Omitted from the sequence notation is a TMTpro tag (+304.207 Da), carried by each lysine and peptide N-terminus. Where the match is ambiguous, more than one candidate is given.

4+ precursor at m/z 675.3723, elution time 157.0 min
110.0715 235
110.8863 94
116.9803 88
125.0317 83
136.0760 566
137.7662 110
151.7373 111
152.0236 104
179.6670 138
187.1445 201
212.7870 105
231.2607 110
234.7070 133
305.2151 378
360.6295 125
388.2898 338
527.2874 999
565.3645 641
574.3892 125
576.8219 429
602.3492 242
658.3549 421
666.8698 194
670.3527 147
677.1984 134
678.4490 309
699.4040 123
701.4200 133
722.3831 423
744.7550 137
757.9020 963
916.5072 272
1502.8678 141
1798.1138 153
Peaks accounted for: 565.3645 -> y2, 678.4490 -> y3, 602.3492 -> b3, 701.4200 -> b4, 916.5072 -> b6, 527.2874 -> b7^2+, 576.8219 -> b8^2+, 658.3549 -> b9^2+, 722.3831 -> b10^2+, 757.9020 -> b11^2+, 110.0715 -> immonium H, 136.0760 -> immonium Y, 305.2151 -> cleaved tag
What it could be:
1. APEVSQHVYQAYETILKN, 0.99
Chemical formula: C110[13C]14H194N26[15N]4O36 | Theoretical neutral mass: 2697.4623 Da | Precursor mass error: -0.8 ppm | Cleavages seen: 10 of 17 | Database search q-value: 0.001 | From protein: AP-1 complex subunit beta-1 (Ap1b1, O35643) | Organism: Mus musculus | Measured neutral mass: 2697.460 Da

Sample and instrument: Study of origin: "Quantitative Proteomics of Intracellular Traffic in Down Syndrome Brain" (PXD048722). The sample is from Mus musculus. The sample: strain: Ts65Dn x B6C3F1 offspring; material: cerebral cortex synaptic fraction; extract: Triton-insoluble synaptic fraction. The sample was digested using trypsin. What were the spectra measured on? Orbitrap Fusion.